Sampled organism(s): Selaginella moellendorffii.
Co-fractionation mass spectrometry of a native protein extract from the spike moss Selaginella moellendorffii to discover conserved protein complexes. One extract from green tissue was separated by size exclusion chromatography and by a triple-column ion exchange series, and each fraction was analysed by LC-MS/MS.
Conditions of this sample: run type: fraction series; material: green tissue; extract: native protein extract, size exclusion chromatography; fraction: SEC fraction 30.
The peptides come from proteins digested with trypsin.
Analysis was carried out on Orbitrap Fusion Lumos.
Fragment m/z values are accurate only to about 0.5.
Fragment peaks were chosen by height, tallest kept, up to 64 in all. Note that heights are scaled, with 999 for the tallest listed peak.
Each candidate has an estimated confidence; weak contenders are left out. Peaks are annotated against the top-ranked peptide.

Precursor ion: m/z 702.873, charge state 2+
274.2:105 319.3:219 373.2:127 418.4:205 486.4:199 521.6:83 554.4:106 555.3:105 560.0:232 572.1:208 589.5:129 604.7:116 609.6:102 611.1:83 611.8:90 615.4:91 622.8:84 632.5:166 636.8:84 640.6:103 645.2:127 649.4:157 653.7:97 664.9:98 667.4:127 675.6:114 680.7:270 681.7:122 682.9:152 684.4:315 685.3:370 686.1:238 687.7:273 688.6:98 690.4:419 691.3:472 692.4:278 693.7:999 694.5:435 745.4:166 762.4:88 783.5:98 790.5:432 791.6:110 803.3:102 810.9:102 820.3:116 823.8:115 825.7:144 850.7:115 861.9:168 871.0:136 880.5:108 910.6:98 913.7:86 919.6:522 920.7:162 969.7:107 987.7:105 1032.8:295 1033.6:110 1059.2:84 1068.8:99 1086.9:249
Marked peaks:
319.3	y3 +SGR
418.4	y4 +V
632.5	y6 +TL
790.5	y8 +SA
919.6	y9 +E
1032.8	y10 +I
274.2	b3 +TGD
373.2	b4 +V
486.4	b5 +I
615.4	b6 +E
987.7	b10
684.4	b7-H2O
1068.8	b11-H2O
693.7	precursor-H2O^2+
791.6	y8 isotope
920.7	y9 isotope
1033.6	y10 isotope
Possible identities: {"TGDVIESATLVSGR": "99%"}
Formula: C58H101N17O23
Share of listed intensity explained: 36%
Cleavages seen: 7 of 13
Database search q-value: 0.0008